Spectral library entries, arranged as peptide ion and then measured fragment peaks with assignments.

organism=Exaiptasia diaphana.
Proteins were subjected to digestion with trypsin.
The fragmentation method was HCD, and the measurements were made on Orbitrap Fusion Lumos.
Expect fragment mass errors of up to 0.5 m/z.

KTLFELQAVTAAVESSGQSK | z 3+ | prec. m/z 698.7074
120.1; 0.876 imm(F)
129.2; 1.000 y_1-H2O
130.2; 0.352
136.2; 0.493
143.2; 0.311
147.2; 0.290 y_1
171.2; 0.299
173.1; 0.282
175.2; 0.353
183.2; 0.296
185.2; 0.324
187.2; 0.243
199.2; 0.341
200.2; 0.277
201.2; 0.334
203.1; 0.255
215.2; 0.288
227.2; 0.255
229.2; 0.232
243.1; 0.244
244.2; 0.360
259.1; 0.294
371.3; 0.232
466.4; 0.232 b_8++
557.5; 0.306 b_10-H2O++
566.3; 0.233 b_10++
567.2; 0.270
576.5; 0.258
585.3; 0.242
593.4; 0.528 y_6
594.5; 0.245 y_6 iso1
619.4; 0.261 b_5
620.4; 0.231
634.5; 0.240
636.4; 0.235
670.6; 0.227
681.3; 0.345
690.4; 0.319
695.5; 0.289
704.5; 0.248 a_6 or y_7-H2O
722.4; 0.483 y_7
723.4; 0.268 y_7 iso1
735.5; 0.244
754.3; 0.288
756.5; 0.232
765.5; 0.264
772.4; 0.244
801.6; 0.434
802.5; 0.233
821.5; 0.439 y_8
822.5; 0.300 y_8 iso1
848.5; 0.237
860.5; 0.283 b_7
892.6; 0.435 y_9
913.9; 0.268
922.6; 0.273
931.6; 0.497 b_8
932.5; 0.271 b_8 iso1
933.7; 0.237
943.6; 0.228
963.6; 0.349 y_10
981.5; 0.269
1030.7; 0.264 b_9
1064.6; 0.259 y_11
Probability correct: 0.99

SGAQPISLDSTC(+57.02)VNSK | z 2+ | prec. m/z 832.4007
129.2; 0.350 y_1-H2O
130.1; 0.105
136.1; 0.105
143.1; 0.117
145.1; 0.445 b_2
147.2; 0.146 y_1
171.1; 0.326
175.2; 0.120
183.2; 0.514
200.2; 0.421
201.2; 0.133
211.1; 0.192
214.2; 0.109
216.2; 0.904 b_3
217.2; 0.103
233.2; 0.723
234.2; 0.241 y_2
257.1; 0.145
262.2; 0.164
298.2; 0.181
313.2; 0.109
316.2; 0.164 a_4
331.3; 0.146 y_3-NH3
344.2; 0.382 b_4
345.2; 0.102
348.3; 0.307 y_3
412.3; 0.124
441.3; 0.121 b_5
447.3; 0.212 y_4
448.2; 0.105
526.3; 0.189 a_6
527.4; 0.122
607.4; 0.252 y_5
608.5; 0.107 y_5 iso1
661.1; 0.312 y_12++
673.7; 0.121
708.4; 0.163 y_6
709.4; 0.111
716.5; 0.238
717.5; 0.108
718.5; 0.107
731.3; 0.102
743.4; 0.105
795.4; 0.420 y_7
796.4; 0.235 y_7 iso1
800.5; 0.116
815.4; 0.120
834.4; 0.107
872.4; 0.118
910.5; 0.486 y_8
911.5; 0.253 y_8 iso1
1023.5; 0.267 y_9
1024.5; 0.199 y_9 iso1
1093.6; 0.105 y_10-NH3
1110.6; 0.968 y_10
1111.6; 0.703 y_10 iso1
1112.6; 0.200
1223.7; 0.140 y_11
1224.6; 0.149
1303.7; 0.140 y_12-NH3
1304.7; 0.107 y_12-NH3 iso1
1320.8; 0.974 y_12
1321.7; 1.000 y_12 iso1
1322.7; 0.339
Probability correct: 0.99